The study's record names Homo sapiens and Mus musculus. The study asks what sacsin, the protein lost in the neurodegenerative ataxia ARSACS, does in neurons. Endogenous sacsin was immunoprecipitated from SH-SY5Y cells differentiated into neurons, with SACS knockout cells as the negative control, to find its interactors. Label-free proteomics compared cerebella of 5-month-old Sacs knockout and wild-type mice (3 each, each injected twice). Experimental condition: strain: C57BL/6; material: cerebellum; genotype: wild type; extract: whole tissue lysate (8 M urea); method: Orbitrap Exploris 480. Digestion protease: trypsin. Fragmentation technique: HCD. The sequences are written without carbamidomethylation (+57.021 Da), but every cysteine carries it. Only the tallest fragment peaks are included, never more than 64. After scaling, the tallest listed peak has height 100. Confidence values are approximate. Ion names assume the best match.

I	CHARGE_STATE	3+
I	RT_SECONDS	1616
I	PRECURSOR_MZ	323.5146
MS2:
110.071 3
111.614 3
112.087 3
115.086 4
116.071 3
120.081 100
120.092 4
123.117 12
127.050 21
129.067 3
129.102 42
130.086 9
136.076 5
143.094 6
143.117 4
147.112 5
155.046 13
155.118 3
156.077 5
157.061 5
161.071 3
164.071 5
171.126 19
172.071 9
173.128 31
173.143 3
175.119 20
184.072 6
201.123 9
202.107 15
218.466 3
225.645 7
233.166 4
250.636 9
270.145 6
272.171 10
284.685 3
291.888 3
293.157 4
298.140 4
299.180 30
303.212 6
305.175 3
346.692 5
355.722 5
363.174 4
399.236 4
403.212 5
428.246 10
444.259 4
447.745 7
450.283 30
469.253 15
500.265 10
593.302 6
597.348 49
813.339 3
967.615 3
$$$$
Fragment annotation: y1 +K (147.112); y2 +R (303.212); y3 +F (450.283); y3²⁺ (225.645); y4 +F (597.348); y4²⁺ (299.180); y5²⁺ +L (355.722); y6²⁺ +S (399.236); b2 +GN (172.071); y1-H2O (129.102); y1-NH3 (130.086); y7-NH3²⁺ (447.745); b2-NH3 (155.046); int. SL-CO (173.128); int. SL (201.123); imm(R-NH3) (112.087); imm(F) (120.081)
Putative peptide: GNSLFFRK 99%
PTMs: none | Elemental formula: C45H69N13O11 | Precursor mass error: -2.0 ppm | Explained intensity: 58% | Backbone bonds with an ion: 6 of 7 | Observed mass: 967.522 Da | Stretches of unproven order: G1-N2